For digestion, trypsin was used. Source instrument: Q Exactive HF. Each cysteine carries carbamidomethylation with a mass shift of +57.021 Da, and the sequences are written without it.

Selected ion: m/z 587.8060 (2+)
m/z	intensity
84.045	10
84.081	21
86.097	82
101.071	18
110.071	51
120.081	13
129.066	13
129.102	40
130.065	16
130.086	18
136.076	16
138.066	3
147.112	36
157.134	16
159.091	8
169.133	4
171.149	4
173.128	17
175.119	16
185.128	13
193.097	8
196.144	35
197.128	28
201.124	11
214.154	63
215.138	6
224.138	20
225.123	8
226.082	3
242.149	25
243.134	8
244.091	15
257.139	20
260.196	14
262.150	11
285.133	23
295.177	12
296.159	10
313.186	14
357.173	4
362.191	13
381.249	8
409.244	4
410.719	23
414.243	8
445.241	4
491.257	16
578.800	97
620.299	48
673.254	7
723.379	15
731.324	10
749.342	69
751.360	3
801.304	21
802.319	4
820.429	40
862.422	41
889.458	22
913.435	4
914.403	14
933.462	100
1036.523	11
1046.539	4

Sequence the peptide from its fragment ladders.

Precursor neutral mass is 1173.597 Da (m/z 587.8060, charge state 2+).

y-ion series, C-terminus onward, starting at 19.018 (water plus a proton):
y1 175.119: +156.101 = R
y2 262.150: +87.031 = S
y4 491.257: +229.107 = tentatively Q + T, order unknown
y5 620.299: +129.042 = E
y6 749.342: +129.043 = E
y7 862.422: +113.080 = L/I
y8 933.462: +71.040 = A
y9 1046.539: +113.077 = L/I
From the last y ion up to MH+: 128.07 = Q

In the b series, reading runs from the N-terminus and begins at a proton (1.007):
b2 242.149: +241.142 = tentatively L/I + Q, order unknown
b3 313.186: +71.037 = A

These singly charged ions give only part of the sequence: QLALEE[229.107]SR. L = Leu or Ile.

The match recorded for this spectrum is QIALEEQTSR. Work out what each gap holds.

229.107: QT, 229.106 by calculation
Whole peptide: calculated 1173.599 Da, measured 1173.597.

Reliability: 99%
Fragment ions:
y(8) 933.462
parent-H2O^2 578.800
imm. L/I 86.097
y(6) 749.342
a(2) 214.154
y(5) 620.299
y(7) 862.422
b(2) 242.149
b(2)-H2O 224.138
a(1) 101.071
y(4) 491.257
y(1) 175.119
int IA-CO 157.134
b(3) 313.186
int IA 185.128
b(3)-H2O 295.177
y(2) 262.150
imm. E-H2O 84.045
y(6)-H2O 731.324
b(3)-NH3 296.159
int LE 243.134
b(2)-NH3 225.123
int LE-CO 215.138
y(9) 1046.539
b(4)-NH3 409.244
Probably mixed in: HFSDGEQIIK [z=2] - y(1) 147.112, y(2) 260.196, b(2) 285.133, b(6) 673.254, y(8) 889.458, b(8) 914.403, y(9) 1036.523